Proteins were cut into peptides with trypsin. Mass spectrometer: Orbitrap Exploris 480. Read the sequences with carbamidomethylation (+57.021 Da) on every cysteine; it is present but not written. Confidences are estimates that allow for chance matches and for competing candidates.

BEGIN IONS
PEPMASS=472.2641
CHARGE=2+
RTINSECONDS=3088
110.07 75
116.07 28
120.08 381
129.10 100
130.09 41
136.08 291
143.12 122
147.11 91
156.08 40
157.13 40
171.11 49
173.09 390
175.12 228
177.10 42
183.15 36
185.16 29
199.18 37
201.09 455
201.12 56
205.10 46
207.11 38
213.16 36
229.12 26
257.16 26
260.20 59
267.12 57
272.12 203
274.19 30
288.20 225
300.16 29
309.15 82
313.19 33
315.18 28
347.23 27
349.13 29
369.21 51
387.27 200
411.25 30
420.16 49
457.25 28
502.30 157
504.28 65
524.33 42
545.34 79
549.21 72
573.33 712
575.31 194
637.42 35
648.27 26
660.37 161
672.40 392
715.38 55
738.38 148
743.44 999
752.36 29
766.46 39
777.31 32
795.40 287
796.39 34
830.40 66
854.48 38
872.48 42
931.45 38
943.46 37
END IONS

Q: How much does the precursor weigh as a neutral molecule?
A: 942.514 Da; that is (m/z − 1.00728) times 2.

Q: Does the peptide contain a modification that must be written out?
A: No, none to report.

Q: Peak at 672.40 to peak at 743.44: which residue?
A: The observed gap, 71.04, agrees with the residue mass of alanine (A), 71.04.

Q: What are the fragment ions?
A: {"175.12": "y1 +R", "274.19": "y2 +V", "387.27": "y3 +L", "502.30": "y4 +D", "573.33": "y5 +A", "672.40": "y6 +V", "743.44": "y7 +A", "872.48": "y8 +E", "201.09": "b2 +AE", "272.12": "b3 +A", "257.16": "y2-NH3", "854.48": "y8-H2O", "173.09": "a2", "143.12": "AV-CO internal", "171.11": "AV internal", "185.16": "LV-CO internal", "201.12": "DL-CO internal", "213.16": "LV internal", "229.12": "DL internal", "300.16": "EAV internal"}

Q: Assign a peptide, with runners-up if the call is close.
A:
- AEAVADLVR (confidence 0.99)